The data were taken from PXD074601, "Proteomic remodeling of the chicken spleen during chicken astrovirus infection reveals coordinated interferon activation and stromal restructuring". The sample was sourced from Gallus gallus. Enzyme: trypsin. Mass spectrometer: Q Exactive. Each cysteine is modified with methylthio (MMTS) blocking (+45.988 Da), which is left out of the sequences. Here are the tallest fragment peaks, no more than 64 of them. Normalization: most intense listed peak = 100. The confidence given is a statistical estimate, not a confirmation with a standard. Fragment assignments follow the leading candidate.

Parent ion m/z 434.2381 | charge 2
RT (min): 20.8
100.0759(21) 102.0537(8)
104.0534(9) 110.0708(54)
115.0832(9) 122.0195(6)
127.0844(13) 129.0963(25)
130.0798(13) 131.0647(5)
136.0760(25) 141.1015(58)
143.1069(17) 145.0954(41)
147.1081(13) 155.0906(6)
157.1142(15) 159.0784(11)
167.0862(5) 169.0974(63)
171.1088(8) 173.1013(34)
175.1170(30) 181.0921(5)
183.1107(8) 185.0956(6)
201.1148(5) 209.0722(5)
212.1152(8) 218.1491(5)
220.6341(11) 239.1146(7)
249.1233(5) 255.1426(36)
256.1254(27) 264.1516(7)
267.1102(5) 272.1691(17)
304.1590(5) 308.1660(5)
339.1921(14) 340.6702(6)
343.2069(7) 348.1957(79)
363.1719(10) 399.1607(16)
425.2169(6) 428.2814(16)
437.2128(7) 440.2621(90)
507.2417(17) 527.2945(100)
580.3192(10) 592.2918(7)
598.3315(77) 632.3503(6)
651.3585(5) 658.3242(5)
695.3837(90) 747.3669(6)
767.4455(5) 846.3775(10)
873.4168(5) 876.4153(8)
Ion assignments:
  175.1170 y1 +R
  272.1691 y2 +P
  343.2069 y3 +A
  440.2621 y4 +P
  220.6341 y4^2+
  527.2945 y5 +S
  264.1516 y5^2+
  598.3315 y6 +A
  695.3837 y7 +P
  348.1957 y7^2+
  255.1426 y2-17
  580.3192 y6-18
  339.1921 y7-18^2+
  145.0954 a2
  141.1015 int. PA-28
  159.0784 int. AS
  169.0974 int. PA
Rank 1: ATPASPAPR
Chance of being right: 99%
Calculated monoisotopic mass: 866.4610 Da
Error: +0.7 ppm
Cleavages seen: 7 of 8
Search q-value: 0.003
Protein match: Niban apoptosis regulator 2 (FAM129B, A0A8V1AM04)
Taxon: Gallus gallus
Measured neutral mass: 866.462 Da
Residues the ladder does not order: A1-T2